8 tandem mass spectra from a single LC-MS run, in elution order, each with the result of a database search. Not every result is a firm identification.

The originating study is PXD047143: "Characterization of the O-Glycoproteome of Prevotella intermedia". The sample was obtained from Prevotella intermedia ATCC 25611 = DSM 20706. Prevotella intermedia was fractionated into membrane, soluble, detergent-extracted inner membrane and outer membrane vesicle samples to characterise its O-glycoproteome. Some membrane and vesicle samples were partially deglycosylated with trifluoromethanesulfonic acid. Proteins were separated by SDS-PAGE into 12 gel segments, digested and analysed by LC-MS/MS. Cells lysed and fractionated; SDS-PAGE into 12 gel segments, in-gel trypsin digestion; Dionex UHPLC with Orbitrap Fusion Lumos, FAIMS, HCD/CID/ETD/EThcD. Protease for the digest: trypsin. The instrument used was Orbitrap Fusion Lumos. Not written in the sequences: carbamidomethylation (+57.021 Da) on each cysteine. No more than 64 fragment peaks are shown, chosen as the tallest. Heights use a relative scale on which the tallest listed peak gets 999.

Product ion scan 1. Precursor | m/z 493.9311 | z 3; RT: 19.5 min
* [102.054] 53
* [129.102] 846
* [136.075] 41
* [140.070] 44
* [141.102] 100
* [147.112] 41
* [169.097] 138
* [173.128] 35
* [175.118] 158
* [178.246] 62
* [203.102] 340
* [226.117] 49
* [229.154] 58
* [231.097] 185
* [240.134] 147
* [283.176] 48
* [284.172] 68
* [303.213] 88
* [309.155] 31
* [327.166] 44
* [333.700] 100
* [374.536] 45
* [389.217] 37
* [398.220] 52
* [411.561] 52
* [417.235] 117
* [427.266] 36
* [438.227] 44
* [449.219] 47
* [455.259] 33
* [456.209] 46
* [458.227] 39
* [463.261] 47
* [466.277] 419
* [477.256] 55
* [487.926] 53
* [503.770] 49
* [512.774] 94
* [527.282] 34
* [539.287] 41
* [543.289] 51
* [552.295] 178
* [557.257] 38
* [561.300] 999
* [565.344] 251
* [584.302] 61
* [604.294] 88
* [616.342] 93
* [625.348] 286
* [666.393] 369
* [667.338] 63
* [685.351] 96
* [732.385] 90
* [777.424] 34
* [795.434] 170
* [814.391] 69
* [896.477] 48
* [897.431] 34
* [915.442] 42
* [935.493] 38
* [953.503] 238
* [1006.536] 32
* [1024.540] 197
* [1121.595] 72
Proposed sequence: TEKPAGTETVYKR - 0.99
Modifications: none
Calculated monoisotopic mass: 1478.7729 Da
Error: -1.0 ppm
Matched intensity: 76%
Cleavage: one end was not made by the enzyme
Order not fixed by the main ion series: T1-E2
Fragment annotation: E immonium at 102.054, Y immonium at 136.075, int PA-CO at 141.102, int PA at 169.097, y1 at 175.118, a2 at 203.102, int PAG at 226.117, b2 at 231.097, y4(2+) at 283.176, y2 at 303.213, int PAGT at 327.166, y5(2+) at 333.700, y10(3+) at 374.536, y6-H2O(2+) at 389.217, y6(2+) at 398.220, y11(3+) at 417.235, b9-H2O(2+) at 449.219, int PAGTE at 456.209, b9(2+) at 458.227, y3 at 466.277, y8(2+) at 477.256, precursor-H2O(3+) at 487.926, y9-H2O(2+) at 503.770, y9(2+) at 512.774, b5 at 527.282, y10-H2O(2+) at 552.295, int PAGTET at 557.257, y10(2+) at 561.300, y4 at 565.344, b6 at 584.302, y11-H2O(2+) at 616.342, y11(2+) at 625.348, y5 at 666.393, b7-H2O at 667.338, b7 at 685.351, y6-H2O at 777.424, y6 at 795.434, b8 at 814.391, y7 at 896.477, b9-H2O at 897.431, b9 at 915.442, y8-H2O at 935.493, y8 at 953.503, y9-H2O at 1006.536, y9 at 1024.540, y10 at 1121.595

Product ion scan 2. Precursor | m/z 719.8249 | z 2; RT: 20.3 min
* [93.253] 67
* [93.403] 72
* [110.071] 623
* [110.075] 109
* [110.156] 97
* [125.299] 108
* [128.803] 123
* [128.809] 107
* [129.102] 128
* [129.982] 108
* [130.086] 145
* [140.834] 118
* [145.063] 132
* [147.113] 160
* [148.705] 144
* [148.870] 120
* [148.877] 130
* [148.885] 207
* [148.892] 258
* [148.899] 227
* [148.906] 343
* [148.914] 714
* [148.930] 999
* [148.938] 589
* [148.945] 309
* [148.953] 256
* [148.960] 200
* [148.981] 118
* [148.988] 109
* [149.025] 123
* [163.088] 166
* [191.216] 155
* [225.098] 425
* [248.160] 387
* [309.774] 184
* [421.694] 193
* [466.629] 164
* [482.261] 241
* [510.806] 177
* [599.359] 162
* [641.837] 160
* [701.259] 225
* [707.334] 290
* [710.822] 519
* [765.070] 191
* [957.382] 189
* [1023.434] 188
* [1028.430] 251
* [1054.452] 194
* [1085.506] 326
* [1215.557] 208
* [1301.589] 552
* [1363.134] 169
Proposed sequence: HSESGVSTGN[Deamidated]AYTK - 0.95
Modifications: deamidation on N10
Calculated monoisotopic mass: 1437.6372 Da
Error: -1.4 ppm
Matched intensity: 33%
Order not fixed by the main ion series: S4-V6, S7-N10
Fragment annotation: H immonium at 110.071, y1-H2O at 129.102, y1-NH3 at 130.086, y1 at 147.113, b2 at 225.098, y2 at 248.160, y8(2+) at 421.694, y4 at 482.261, precursor-H2O(2+) at 710.822, b10 at 957.382, b11 at 1028.430, y11 at 1085.506, y13 at 1301.589

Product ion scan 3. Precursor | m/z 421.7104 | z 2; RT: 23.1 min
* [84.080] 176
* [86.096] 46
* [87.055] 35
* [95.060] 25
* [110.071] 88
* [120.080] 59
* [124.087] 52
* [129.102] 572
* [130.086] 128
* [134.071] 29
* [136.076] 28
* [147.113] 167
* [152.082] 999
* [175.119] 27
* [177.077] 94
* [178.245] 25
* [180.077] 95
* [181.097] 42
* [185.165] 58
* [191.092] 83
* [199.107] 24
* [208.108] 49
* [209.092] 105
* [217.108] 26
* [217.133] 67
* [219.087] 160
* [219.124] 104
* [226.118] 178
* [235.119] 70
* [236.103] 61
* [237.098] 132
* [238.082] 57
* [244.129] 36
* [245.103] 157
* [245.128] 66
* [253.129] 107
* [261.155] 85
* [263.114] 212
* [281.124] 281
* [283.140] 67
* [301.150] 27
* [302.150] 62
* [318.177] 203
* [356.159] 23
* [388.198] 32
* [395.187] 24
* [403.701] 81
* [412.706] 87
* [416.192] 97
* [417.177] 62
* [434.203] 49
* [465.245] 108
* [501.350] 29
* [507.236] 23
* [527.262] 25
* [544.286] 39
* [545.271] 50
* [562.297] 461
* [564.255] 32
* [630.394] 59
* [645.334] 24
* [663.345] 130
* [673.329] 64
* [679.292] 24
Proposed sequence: [Acetyl]-HTPFGNK - 0.90
Modifications: acetylation on the N-terminus
Calculated monoisotopic mass: 841.4083 Da
Error: -2.4 ppm
Matched intensity: 68%
Order not fixed by the main ion series: none
Fragment annotation: K-NH3 immonium at 84.080, N immonium at 87.055, H immonium at 110.071, F immonium at 120.080, y1-H2O at 129.102, y1-NH3 at 130.086, y1 at 147.113, a1 at 152.082, b1 at 180.077, int TP-H2O at 181.097, int TP at 199.107, int PF-CO at 217.133, y2-NH3 at 244.129, int PF at 245.128, a2 at 253.129, y2 at 261.155, b2-H2O at 263.114, b2 at 281.124, y3-NH3 at 301.150, int PFG at 302.150, y3 at 318.177, precursor-H2O(2+) at 412.706, int PFGN at 416.192, y4 at 465.245, b4-H2O at 507.236, y5-NH3 at 545.271, y5 at 562.297, b5-H2O at 564.255, y6-H2O at 645.334, y6 at 663.345

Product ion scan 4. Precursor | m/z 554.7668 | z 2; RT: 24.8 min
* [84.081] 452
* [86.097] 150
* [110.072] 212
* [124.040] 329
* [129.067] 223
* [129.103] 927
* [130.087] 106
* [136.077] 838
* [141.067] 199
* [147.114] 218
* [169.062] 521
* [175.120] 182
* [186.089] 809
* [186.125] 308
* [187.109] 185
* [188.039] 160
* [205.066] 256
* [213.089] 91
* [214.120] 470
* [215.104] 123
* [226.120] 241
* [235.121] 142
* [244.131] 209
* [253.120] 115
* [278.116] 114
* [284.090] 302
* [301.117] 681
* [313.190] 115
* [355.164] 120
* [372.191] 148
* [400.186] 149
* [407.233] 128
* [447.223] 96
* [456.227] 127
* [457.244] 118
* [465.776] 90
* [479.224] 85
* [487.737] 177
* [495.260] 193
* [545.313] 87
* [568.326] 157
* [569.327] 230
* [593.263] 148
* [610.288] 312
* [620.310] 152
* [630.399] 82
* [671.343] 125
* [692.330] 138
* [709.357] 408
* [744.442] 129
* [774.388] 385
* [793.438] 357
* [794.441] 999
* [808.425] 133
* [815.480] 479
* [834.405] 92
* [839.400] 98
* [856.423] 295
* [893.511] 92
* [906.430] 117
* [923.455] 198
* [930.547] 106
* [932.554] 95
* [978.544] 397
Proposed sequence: GQDVVDKNYA - 0.99
Modifications: none
Calculated monoisotopic mass: 1107.5197 Da
Error: -0.5 ppm
Matched intensity: 39%
Cleavage: one end was not made by the enzyme
Order not fixed by the main ion series: G1-Q2, K7-N8, Y9-A10
Fragment annotation: K-NH3 immonium at 84.081, Y immonium at 136.077, b2-NH3 at 169.062, b2 at 186.089, y2 at 253.120, b3-NH3 at 284.090, b3 at 301.117, a4 at 372.191, b4 at 400.186, int VDKN at 457.244, y4 at 495.260, y5-NH3 at 593.263, y5 at 610.288, y6-NH3 at 692.330, y6 at 709.357, y7 at 808.425, b8-NH3 at 839.400, b8 at 856.423, y8-NH3 at 906.430, y8 at 923.455

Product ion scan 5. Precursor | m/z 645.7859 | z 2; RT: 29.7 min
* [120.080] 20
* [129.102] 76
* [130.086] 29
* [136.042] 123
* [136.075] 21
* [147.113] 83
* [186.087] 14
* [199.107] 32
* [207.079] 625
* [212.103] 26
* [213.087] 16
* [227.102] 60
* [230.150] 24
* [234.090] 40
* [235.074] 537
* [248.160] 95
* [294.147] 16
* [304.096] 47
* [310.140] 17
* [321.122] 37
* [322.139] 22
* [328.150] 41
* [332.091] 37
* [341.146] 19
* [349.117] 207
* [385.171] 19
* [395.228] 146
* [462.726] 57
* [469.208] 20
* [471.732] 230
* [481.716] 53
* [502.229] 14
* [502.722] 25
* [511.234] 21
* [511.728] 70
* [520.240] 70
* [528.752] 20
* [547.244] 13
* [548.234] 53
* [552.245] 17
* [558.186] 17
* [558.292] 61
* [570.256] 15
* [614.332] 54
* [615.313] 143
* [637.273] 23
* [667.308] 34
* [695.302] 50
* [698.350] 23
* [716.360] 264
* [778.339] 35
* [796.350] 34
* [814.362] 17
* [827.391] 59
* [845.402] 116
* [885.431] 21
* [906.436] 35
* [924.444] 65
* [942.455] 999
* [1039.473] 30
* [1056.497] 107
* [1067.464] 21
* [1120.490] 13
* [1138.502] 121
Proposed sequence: M[Dioxidation]ANPETGYFTK - 0.85; alternatively another sequence or form - 0.15
Modifications: dioxidation on M1
Calculated monoisotopic mass: 1289.5598 Da
Error: -2.0 ppm
Matched intensity: 87%
Order not fixed by the main ion series: M1-A2
Fragment annotation: F immonium at 120.080, y1-H2O at 129.102, y1-NH3 at 130.086, a1 at 136.042, Y immonium at 136.075, y1 at 147.113, int AN at 186.087, int PE-CO at 199.107, a2 at 207.079, int NP at 212.103, int PE at 227.102, y2-H2O at 230.150, b2 at 235.074, y2 at 248.160, int PET-H2O at 310.140, a3 at 321.122, int TGY at 322.139, int PET at 328.150, b3-NH3 at 332.091, int NPE at 341.146, b3 at 349.117, int PETG at 385.171, y3 at 395.228, y8-H2O(2+) at 462.726, int TGYF at 469.208, y8(2+) at 471.732, y9-NH3(2+) at 520.240, y9(2+) at 528.752, int PETGY at 548.234, b5-NH3 at 558.186, y4 at 558.292, y5 at 615.313, precursor-NH3(2+) at 637.273, int PETGYF at 695.302, y6-H2O at 698.350, y6 at 716.360, y7-H2O at 827.391, y7 at 845.402, y8-H2O at 924.444, y8 at 942.455, y9-NH3 at 1039.473, y9 at 1056.497

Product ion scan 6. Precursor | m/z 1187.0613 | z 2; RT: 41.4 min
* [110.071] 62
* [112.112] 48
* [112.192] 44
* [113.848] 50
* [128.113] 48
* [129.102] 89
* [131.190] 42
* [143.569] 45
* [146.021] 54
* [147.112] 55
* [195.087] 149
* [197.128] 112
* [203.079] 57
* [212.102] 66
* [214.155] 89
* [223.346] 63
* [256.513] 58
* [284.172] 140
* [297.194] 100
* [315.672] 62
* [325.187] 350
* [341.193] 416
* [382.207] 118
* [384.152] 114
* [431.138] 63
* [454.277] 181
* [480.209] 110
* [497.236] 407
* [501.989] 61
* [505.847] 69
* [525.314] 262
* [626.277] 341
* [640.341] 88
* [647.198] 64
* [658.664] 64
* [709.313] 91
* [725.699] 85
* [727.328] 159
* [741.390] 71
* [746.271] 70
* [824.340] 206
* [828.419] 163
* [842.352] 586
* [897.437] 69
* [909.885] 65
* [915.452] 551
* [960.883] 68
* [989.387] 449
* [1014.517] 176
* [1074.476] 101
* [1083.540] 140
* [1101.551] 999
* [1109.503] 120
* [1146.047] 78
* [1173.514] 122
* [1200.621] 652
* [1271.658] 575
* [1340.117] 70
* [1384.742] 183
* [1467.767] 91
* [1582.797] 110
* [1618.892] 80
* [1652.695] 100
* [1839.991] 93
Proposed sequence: [Delta:H(2)C(2)]-LGQGDETDM[Oxidation]LAVSVSSTDAIGHK - 0.90
Modifications: an acetaldehyde adduct on the N-terminus and oxidation on M9
Calculated monoisotopic mass: 2372.1166 Da
Error: -3.6 ppm
Matched intensity: 81%
Order not fixed by the main ion series: L1-G2
Fragment annotation: H immonium at 110.071, a1 at 112.112, y1-H2O at 129.102, y1 at 147.112, int GH at 195.087, b2 at 197.128, y2 at 284.172, a3 at 297.194, b3 at 325.187, y3 at 341.193, b4 at 382.207, y4 at 454.277, b5-NH3 at 480.209, b5 at 497.236, y5 at 525.314, b6 at 626.277, y6 at 640.341, b7-H2O at 709.313, b7 at 727.328, y7 at 741.390, b8-H2O at 824.340, y8 at 828.419, b8 at 842.352, y9-H2O at 897.437, y9 at 915.452, b9 at 989.387, y10 at 1014.517, y11-H2O at 1083.540, y11 at 1101.551, b11-CH4SO at 1109.503, b11 at 1173.514, y12 at 1200.621, y13 at 1271.658, y14 at 1384.742, y16-CH4SO at 1582.797

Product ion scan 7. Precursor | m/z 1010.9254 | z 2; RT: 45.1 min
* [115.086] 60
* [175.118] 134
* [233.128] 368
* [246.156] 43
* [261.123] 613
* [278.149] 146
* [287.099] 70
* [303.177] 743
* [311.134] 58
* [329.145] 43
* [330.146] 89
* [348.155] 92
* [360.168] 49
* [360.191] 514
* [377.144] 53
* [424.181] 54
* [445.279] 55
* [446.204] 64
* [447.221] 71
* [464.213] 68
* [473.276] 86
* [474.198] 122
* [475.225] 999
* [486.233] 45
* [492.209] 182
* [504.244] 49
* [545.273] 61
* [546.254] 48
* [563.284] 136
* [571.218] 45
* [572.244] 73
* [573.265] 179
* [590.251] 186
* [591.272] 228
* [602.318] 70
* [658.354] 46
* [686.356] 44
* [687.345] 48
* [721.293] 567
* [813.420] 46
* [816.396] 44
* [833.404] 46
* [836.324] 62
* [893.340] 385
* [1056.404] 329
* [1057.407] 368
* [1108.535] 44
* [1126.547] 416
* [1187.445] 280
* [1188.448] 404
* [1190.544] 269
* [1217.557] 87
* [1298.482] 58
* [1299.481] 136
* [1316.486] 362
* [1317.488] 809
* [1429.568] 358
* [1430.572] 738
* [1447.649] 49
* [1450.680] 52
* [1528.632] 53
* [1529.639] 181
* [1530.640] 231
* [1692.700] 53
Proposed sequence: SGSPYVIEMYGDMN[Deamidated]GDGAR via the M+1 peak - 0.90
Modifications: deamidation on N14
Calculated monoisotopic mass: 2018.8350 Da
Matched intensity: 84%
Order not fixed by the main ion series: S1-P4, G15-D16
Fragment annotation: y1 at 175.118, int PY-CO at 233.128, y2 at 246.156, int PY at 261.123, y3 at 303.177, b4-H2O at 311.134, b4 at 329.145, int SPY-H2O at 330.146, int SPY at 348.155, int PYV at 360.191, int SPYV at 447.221, a5 at 464.213, int PYVI at 473.276, b5-H2O at 474.198, y5 at 475.225, b5 at 492.209, a6 at 563.284, y6-H2O at 572.244, b6-H2O at 573.265, y6 at 590.251, b6 at 591.272, int PYVIE at 602.318, b7-H2O at 686.356, y7 at 721.293, b8 at 833.404, y8 at 836.324, y9 at 893.340, y10 at 1056.404, y10 iso1 at 1057.407, y11 at 1187.445, y11 iso1 at 1188.448, y12-H2O at 1298.482, y12-H2O iso1 at 1299.481, y12 at 1316.486, y12 iso1 at 1317.488, y13 at 1429.568, y13 iso1 at 1430.572, y14 at 1528.632, y14 iso1 at 1529.639, y14 iso2 at 1530.640

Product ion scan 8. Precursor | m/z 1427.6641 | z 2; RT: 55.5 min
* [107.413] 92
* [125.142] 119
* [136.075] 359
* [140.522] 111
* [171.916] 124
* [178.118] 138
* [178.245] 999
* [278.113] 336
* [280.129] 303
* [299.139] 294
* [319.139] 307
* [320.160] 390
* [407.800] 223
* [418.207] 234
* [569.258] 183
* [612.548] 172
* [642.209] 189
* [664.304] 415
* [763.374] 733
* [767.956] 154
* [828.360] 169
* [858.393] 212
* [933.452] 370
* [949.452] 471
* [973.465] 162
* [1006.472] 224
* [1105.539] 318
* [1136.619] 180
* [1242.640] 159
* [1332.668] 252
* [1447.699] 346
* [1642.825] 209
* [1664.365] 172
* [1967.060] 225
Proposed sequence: [Delta:H(2)C(2)]-ADKDAHVWGVNLDGNNVNFGVYYNF - 0.40; alternatively another sequence or form - 0.60
Fragment annotation: Y immonium at 136.075, int YN at 278.113, y2 at 280.129, int NFG at 319.139, int GVY at 320.160, int VNFG at 418.207, b6 at 664.304, b7 at 763.374, b16-NH3(2+) at 858.393, b8 at 949.452, b18(2+) at 973.465, b9 at 1006.472, b10 at 1105.539, b12 at 1332.668, b13 at 1447.699